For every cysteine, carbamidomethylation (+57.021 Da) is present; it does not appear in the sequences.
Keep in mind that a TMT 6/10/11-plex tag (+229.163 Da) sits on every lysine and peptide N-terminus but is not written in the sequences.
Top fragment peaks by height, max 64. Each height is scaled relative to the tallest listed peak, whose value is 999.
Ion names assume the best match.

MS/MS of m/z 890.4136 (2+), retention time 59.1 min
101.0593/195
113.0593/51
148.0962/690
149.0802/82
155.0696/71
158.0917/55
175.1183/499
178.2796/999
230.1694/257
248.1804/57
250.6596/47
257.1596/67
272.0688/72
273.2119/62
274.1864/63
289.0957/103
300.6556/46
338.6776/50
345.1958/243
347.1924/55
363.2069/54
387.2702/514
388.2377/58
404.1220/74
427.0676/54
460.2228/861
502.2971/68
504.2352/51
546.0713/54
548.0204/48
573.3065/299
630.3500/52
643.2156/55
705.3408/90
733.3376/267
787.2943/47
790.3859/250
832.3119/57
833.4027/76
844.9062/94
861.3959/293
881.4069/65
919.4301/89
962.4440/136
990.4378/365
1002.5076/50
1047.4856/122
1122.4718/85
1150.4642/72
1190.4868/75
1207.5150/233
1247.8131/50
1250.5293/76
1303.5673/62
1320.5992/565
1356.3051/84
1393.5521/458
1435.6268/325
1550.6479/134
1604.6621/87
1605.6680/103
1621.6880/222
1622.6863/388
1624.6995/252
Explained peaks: 158.0917 (y1-NH3) | 175.1183 (y1) | 230.1694 (tag ion) | 257.1596 (y2-NH3) | 274.1864 (y2) | 289.0957 (internal CQ) | 345.1958 (b1) | 387.2702 (y3) | 404.1220 (internal CQD) | 460.2228 (b2) | 502.2971 (y4) | 573.3065 (b3) | 630.3500 (y5) | 705.3408 (a4) | 733.3376 (b4) | 790.3859 (y6) | 833.4027 (a5) | 861.3959 (b5) | 881.4069 (prec-H2O(2+)) | 919.4301 (y7) | 962.4440 (a6) | 990.4378 (b6) | 1047.4856 (y8) | 1122.4718 (a7) | 1150.4642 (b7) | 1190.4868 (y9-NH3) | 1207.5150 (y9) | 1303.5673 (y10-NH3) | 1320.5992 (y10) | 1393.5521 (b9) | 1435.6268 (y11)
Shortlist:
1. DDLCQECQDIVR, probability 99%
Monoisotopic mass: 1778.8130 Da | Precursor mass error: -0.2 ppm | Matched intensity: 60% | Measured neutral mass: 1778.813 Da | Peptide ends: one end was not made by the enzyme

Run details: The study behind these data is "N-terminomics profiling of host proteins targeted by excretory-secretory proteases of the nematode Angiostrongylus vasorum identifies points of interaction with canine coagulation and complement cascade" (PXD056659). Organisms in this study: Canis lupus familiaris and Angiostrongylus vasorum. Recorded for this sample: material: plasma (citrate); health: healthy; tmt channels: Angiostrongylus vasorum ESP-treated and PBS control, 5 dogs each; extract: post-polymer N-terminal peptides (TAILS). Proteolytic enzyme: trypsin. Spectra were acquired by HCD fragmentation; the instrument was Orbitrap Fusion Lumos.